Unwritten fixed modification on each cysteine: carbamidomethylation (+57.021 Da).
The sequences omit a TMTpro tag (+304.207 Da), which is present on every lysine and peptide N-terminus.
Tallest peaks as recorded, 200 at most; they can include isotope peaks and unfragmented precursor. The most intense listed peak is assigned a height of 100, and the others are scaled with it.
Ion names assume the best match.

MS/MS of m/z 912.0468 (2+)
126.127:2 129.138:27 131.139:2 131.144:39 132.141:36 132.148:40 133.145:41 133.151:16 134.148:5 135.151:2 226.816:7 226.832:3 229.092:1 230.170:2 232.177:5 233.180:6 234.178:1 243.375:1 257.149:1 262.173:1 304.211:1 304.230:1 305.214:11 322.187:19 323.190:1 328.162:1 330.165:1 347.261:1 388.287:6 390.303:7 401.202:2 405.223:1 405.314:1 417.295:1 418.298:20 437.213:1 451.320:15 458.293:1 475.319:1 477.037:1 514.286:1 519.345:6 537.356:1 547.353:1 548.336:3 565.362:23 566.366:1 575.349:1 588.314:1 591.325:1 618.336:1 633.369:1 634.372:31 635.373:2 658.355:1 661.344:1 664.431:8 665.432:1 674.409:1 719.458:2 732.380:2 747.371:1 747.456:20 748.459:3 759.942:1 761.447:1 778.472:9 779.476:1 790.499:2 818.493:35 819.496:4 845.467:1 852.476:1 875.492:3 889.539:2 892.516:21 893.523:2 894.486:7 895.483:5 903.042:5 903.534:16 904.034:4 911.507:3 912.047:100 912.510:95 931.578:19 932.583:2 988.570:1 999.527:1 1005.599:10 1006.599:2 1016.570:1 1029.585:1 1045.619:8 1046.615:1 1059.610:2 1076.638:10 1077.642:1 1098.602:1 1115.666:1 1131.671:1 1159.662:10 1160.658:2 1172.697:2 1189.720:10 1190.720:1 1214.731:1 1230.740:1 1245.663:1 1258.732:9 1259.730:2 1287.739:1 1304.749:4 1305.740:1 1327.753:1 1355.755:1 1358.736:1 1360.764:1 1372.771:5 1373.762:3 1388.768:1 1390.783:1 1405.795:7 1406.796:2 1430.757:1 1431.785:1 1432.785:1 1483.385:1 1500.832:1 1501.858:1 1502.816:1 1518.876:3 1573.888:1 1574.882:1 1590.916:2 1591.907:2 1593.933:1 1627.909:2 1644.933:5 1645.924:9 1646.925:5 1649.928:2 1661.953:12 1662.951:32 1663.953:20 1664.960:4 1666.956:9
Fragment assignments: reporter 126.127, reporter 129.138, reporter 131.139, reporter 131.144, reporter 132.141, reporter 132.148, reporter 133.145, reporter 133.151, reporter 134.148, reporter 135.151, internal-NN 229.092, intact tag 305.214, internal-NNV 328.162, internal-TDL 330.165, a1 390.303, internal-TDLA 401.202, b1 418.298, y1 451.320, b2 519.345, y2-H2O 547.353, y2-NH3 548.336, y2 565.362, y2 isotope 566.366, b3 634.372, b3 isotope 635.373, y3 664.431, y3 isotope 665.432, a4 719.458, b4 747.456, b4 isotope 748.459, y4-NH3 761.447, y4 778.472, y4 isotope 779.476, a5 790.499, b5 818.493, b5 isotope 819.496, y5-NH3 875.492, y5 892.516, y5 isotope 893.523, parent-H2O^2+ 903.042, parent-NH3^2+ 903.534, parent-NH3^2+ isotope 904.034, parent^2+ 912.047, b6 931.578, b6 isotope 932.583, y6-NH3 988.570, y6 1005.599, y6 isotope 1006.599, b7 1045.619, b7 isotope 1046.615, y7-NH3 1059.610, y7 1076.638, y7 isotope 1077.642, a8 1131.671, b8 1159.662, b8 isotope 1160.658, y8-NH3 1172.697, y8 1189.720, y8 isotope 1190.720, a9 1230.740, b9 1258.732, b9 isotope 1259.730, y9 1304.749, b10-NH3 1355.755, b10 1372.771, y10-NH3 1388.768, y10 1405.795, y10 isotope 1406.796
Top hit: LTDLAINNVNK [uncertain]; LTDLALNNVNK [uncertain]
Observed mass: 1822.079 Da

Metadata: The digesting enzyme was trypsin. Acquisition was done on Orbitrap Fusion Lumos.